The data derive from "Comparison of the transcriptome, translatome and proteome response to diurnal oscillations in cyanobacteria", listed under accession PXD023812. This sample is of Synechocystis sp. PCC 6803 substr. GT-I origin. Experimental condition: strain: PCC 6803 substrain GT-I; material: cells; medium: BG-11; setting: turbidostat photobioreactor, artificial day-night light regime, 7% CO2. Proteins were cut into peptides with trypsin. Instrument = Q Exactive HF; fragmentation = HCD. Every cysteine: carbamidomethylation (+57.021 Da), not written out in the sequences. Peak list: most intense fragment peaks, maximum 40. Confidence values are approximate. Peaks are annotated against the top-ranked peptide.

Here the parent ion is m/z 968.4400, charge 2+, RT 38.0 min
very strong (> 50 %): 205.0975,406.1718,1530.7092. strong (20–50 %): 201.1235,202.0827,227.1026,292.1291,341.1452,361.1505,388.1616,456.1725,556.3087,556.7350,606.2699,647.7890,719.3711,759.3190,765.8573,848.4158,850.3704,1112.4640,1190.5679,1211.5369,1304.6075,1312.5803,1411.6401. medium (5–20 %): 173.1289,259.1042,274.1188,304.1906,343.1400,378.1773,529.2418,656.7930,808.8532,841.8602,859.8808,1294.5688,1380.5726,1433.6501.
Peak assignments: 556.3087 y5 | 719.3711 y6 +Y | 848.4158 y7 +E | 1190.5679 y10 +DQV | 1304.6075 y11 +N | 1433.6501 y12 +E | 1530.7092 y13 +P | 765.8573 y13^2 | 205.0975 b2 +FG | 292.1291 b3 +S | 406.1718 b4 +N | 1380.5726 b12 | 759.3190 b13^2 +H | 808.8532 b14^2 +V | 201.1235 y2-H2O | 274.1188 b3-H2O | 388.1616 b4-H2O | 850.3704 b15-H2O^2 | 378.1773 a4 | 202.0827 int. SN | 227.1026 int. PE | 259.1042 int. GSN | 341.1452 int. NPE | 456.1725 int. PEND | 529.2418 int. VEYH
Top candidate: FGSNPENDQVEYHVTVT, probability 0.99
Elemental formula: C84H122N22O31
Calculated monoisotopic mass: 1934.8646 Da
Error: +0.4 ppm
Bonds covered: 11 of 16
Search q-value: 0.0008
From protein: Slr1854 protein (slr1854, P73605)
Residues: 49-65
Organism: Synechocystis sp.
Peptide ends: one end was not made by the enzyme
Order not shown by the fragments: F1-G2, D8-V10, T15-T17